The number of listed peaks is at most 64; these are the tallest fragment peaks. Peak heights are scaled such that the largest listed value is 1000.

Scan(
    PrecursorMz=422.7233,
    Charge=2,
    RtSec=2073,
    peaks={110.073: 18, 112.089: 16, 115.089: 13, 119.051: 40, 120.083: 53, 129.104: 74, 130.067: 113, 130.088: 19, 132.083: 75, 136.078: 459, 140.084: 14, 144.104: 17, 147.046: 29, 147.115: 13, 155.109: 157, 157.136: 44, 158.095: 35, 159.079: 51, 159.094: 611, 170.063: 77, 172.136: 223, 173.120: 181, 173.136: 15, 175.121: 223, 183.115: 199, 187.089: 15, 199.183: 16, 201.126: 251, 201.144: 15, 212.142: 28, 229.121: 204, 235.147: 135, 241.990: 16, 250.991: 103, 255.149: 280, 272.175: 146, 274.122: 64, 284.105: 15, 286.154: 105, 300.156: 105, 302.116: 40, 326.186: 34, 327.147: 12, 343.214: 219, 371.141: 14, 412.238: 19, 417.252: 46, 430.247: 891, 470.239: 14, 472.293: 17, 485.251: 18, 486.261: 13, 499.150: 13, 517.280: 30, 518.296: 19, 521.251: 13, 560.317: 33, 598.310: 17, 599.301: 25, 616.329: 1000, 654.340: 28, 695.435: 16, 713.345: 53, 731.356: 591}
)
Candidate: LN[Deamidated]WSAPR
Match probability: 99%
Modifications: deamidation on N2
Elemental formula: C38H57N11O11
Mass error: +9.6 ppm
Matched intensity: 65%
Bond coverage: 6 of 6
Organism: Homo sapiens
Precursor neutral mass: 843.432 Da
Order taken from the database: none
What each peak is:
- 112.089: imm(R-NH3)
- 158.095: y1-NH3
- 159.079: SA internal
- 159.094: imm(W)
- 175.121: y1
- 201.126: a2
- 229.121: b2
- 255.149: y2-NH3
- 272.175: y2
- 274.122: WS internal
- 300.156: y5-NH3(2+)
- 302.116: N[Deamidated]W internal
- 326.186: y3-NH3
- 343.214: y3
- 412.238: y4-H2O
- 430.247: y4
- 599.301: y5-NH3
- 616.329: y5
- 713.345: y6-H2O
- 731.356: y6

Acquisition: The analysed material came from Homo sapiens. The digesting enzyme was trypsin. Note that fragmentation was by HCD.